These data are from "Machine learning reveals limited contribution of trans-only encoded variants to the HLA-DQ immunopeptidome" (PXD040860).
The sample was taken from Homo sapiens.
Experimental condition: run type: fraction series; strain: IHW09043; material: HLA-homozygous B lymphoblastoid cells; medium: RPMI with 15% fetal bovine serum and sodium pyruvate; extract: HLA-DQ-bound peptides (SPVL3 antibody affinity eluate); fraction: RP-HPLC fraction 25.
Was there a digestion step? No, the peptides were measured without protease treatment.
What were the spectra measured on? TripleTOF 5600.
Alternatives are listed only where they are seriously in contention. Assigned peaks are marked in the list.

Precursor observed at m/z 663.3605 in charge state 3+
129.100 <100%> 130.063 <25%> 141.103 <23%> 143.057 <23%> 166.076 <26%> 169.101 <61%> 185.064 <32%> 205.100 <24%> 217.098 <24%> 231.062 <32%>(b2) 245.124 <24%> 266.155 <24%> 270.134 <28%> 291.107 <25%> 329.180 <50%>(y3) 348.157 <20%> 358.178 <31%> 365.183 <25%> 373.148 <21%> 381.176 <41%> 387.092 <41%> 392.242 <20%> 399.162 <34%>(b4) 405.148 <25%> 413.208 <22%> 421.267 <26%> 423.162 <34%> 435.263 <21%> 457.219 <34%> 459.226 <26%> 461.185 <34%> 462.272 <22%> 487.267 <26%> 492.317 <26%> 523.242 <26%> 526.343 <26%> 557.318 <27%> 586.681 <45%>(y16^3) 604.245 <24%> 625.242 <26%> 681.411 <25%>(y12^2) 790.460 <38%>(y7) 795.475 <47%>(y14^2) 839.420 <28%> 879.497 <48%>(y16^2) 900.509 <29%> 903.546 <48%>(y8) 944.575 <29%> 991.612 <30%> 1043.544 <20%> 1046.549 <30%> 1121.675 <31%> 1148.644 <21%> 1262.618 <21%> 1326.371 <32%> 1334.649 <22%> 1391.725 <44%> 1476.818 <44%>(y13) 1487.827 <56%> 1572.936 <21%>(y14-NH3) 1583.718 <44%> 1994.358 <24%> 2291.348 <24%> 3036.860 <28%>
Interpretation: DDPAIDVCKKLLGKYPNV
Estimated confidence: 90%
Runners-up: n/a
Monoisotopic mass: 1987.0448 Da
Precursor error: +7.4 ppm
Matched intensity: 22%
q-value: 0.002
Order taken from the database: P3-A4, V7-K10, L12-Y15, P16-V18